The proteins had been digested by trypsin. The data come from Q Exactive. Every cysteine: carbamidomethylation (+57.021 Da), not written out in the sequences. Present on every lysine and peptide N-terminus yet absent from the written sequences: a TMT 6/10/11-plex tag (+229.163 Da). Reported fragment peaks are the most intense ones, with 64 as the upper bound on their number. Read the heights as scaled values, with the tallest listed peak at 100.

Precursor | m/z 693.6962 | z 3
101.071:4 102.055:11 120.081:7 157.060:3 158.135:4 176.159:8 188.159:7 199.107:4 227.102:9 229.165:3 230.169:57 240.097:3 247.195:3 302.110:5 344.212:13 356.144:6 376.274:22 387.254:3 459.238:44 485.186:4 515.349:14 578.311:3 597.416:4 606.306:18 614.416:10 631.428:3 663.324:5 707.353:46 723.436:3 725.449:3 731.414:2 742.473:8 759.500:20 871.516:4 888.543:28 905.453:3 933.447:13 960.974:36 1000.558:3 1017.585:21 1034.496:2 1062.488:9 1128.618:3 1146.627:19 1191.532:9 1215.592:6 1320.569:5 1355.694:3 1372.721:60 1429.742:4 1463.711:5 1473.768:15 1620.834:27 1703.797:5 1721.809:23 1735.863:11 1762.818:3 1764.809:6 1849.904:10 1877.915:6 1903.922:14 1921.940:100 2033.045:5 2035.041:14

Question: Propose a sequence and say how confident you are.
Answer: NDFTPEEEEQVRK [0.99]

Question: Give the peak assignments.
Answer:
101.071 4 imm Q
102.055 11 imm E
120.081 7 imm F
157.060 3 ?
158.135 4 ?
176.159 8 ?
188.159 7 ?
199.107 4 int TP
227.102 9 int PE
229.165 3 ?
230.169 57 whole tag
240.097 3 ?
247.195 3 ?
302.110 5 ?
344.212 13 b1+
356.144 6 int PEE
376.274 22 y1+
387.254 3 ?
459.238 44 b2+
485.186 4 int PEEE
515.349 14 y2-NH3+
578.311 3 a3+
597.416 4 ?
606.306 18 b3+
614.416 10 y3-NH3+
631.428 3 ?
663.324 5 ?
707.353 46 b4+
723.436 3 ?
725.449 3 ?
731.414 2 ?
742.473 8 y4-NH3+
759.500 20 y4+
871.516 4 y5-NH3+
888.543 28 y5+
905.453 3 a6+
933.447 13 b6+
960.974 36 ?
1000.558 3 y6-NH3+
1017.585 21 y6+
1034.496 2 a7+
1062.488 9 b7+
1128.618 3 y7-H2O+
1146.627 19 y7+
1191.532 9 b8+
1215.592 6 ?
1320.569 5 b9+
1355.694 3 y9-NH3+
1372.721 60 y9+
1429.742 4 ?
1463.711 5 ?
1473.768 15 y10+
1620.834 27 y11+
1703.797 5 b12+
1721.809 23 ?
1735.863 11 y12+
1762.818 3 ?
1764.809 6 ?
1849.904 10 ?
1877.915 6 ?
1903.922 14 ?
1921.940 100 ?
2033.045 5 ?
2035.041 14 ?

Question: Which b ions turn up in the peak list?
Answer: b1, b2, b3, b4, b6, b7, b8, b9 and b12.

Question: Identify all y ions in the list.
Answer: y1, y4, y5, y6, y7, y9, y10, y11 and y12.

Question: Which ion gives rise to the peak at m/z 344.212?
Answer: The peak at m/z 344.212 is assigned to b1+, which represents the first residue (N), charge 1+.